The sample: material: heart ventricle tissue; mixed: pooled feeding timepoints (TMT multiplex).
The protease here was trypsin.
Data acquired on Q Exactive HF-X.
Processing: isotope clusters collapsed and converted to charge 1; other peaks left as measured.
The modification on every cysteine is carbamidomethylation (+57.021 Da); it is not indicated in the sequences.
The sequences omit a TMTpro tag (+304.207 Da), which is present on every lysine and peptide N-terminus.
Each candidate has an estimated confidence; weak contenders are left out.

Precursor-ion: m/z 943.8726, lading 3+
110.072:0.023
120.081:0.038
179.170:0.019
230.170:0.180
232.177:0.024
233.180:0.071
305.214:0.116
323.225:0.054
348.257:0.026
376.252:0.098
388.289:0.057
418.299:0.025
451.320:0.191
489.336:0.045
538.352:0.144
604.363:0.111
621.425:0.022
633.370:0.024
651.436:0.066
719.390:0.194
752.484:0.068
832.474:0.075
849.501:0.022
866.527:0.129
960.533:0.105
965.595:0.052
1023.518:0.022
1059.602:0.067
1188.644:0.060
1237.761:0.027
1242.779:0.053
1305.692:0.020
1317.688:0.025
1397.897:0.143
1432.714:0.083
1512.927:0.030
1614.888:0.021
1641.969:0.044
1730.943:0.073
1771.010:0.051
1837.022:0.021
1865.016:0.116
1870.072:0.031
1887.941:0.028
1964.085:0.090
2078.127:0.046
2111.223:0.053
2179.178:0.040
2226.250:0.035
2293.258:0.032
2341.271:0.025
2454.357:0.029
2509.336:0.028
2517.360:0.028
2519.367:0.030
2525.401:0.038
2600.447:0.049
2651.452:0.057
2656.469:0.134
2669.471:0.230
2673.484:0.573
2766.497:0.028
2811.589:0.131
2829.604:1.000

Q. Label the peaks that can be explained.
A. 451.320: y1 | 538.352: y2 | 651.436: y3 | 752.484: y4 | 866.527: y5 | 965.595: y6 | 1397.897: y7 | 1512.927: y8 | 1641.969: y9 | 1771.010: y10 | 1870.072: y11 | 2111.223: y13 | 2226.250: y14 | 2341.271: y15 | 2454.357: y16 | 376.252: b1 | 489.336: b2 | 604.363: b3 | 719.390: b4 | 832.474: b5 | 960.533: b6 | 1059.602: b7 | 1188.644: b8 | 1317.688: b9 | 1432.714: b10 | 1865.016: b11 | 1964.085: b12 | 2078.127: b13 | 2179.178: b14 | 849.501: y5-NH3 | 348.257: a1 | 1837.022: a11 | 2829.604: precursor | 305.214: tag ion

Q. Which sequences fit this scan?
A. ALDDLQVEEDKVNTLSK
Reliability: firm

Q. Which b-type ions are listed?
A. b1, b2, b3, b4, b5, b6, b7, b8, b9, b10, b11, b12, b13 and b14.